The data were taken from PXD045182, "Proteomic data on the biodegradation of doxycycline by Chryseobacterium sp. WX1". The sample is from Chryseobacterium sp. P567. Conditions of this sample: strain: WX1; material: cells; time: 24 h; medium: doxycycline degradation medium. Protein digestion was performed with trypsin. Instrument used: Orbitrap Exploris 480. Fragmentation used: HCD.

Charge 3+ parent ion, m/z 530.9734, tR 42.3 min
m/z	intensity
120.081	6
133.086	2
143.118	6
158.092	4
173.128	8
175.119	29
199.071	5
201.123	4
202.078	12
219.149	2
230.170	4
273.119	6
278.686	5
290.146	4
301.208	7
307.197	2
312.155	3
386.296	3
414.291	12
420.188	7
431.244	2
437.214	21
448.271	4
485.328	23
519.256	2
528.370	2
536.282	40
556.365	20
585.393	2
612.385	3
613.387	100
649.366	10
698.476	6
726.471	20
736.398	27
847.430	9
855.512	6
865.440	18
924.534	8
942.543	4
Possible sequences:
1. [+229.1629]-AIAAGIESIVFDR: almost certain, 99%
Chemical formula: C69[13C]4H120N17[15N]O21
Theoretical neutral mass: 1589.8980 Da
Share of listed intensity explained: 89%
Backbone bonds with an ion: 12 of 12
Neutral mass: 1589.898 Da
Interpreted peaks:
| m/z | ion |
|---|---|
| 175.119 | y1 |
| 290.146 | y2 |
| 437.214 | y3 |
| 536.282 | y4 |
| 649.366 | y5 |
| 736.398 | y6 |
| 865.440 | y7 |
| 301.208 | b1 |
| 414.291 | b2 |
| 485.328 | b3 |
| 556.365 | b4 |
| 613.387 | b5 |
| 726.471 | b6 |
| 855.512 | b7 |
| 942.543 | b8 |
| 158.092 | y1-17 |
| 273.119 | y2-17 |
| 420.188 | y3-17 |
| 519.256 | y4-17 |
| 847.430 | y7-18 |
| 924.534 | b8-18 |
| 386.296 | a2 |
| 528.370 | a4 |
| 585.393 | a5 |
| 698.476 | a6 |
| 173.128 | internal SI-28 |
| 201.123 | internal SI |
| 120.081 | F immonium |
| 230.170 | whole tag |